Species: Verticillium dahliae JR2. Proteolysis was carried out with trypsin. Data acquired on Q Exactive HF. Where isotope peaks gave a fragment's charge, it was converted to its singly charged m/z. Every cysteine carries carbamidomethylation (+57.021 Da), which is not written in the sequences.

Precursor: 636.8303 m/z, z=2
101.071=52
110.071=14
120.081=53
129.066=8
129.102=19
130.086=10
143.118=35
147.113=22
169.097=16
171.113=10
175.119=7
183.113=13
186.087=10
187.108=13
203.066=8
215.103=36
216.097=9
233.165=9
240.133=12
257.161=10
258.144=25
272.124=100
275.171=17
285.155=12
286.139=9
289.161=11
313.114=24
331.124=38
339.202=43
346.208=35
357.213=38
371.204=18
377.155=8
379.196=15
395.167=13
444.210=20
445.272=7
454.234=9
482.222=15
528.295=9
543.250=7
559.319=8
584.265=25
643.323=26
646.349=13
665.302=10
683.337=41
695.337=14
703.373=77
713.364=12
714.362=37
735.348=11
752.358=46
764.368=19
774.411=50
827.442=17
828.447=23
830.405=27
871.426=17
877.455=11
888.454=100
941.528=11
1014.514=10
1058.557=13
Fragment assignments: y1 147.113; y2 275.171; y3 346.208; y4 445.272; y5 559.319; y6 646.349; y7 703.373; y8 774.411; y9 888.454; y11 1058.557; b2 215.103; b3 272.124; y1-H2O 129.102; y1-NH3 130.086; y2-H2O 257.161; y2-NH3 258.144; y8-NH3^2 379.196; y9-NH3 871.426; b5-NH3 482.222; a2 187.108; int AGS 216.097; int GIN 285.155; int DGI 286.139; Q immonium 101.071
Ranked matches:
#1 VDGINAGSNVAQK - 0.99
Modifications: none; Monoisotopic mass: 1271.6470 Da; Precursor mass error: -0.7 ppm; Precursor neutral mass: 1271.646 Da; Order not shown by the fragments: V1-D2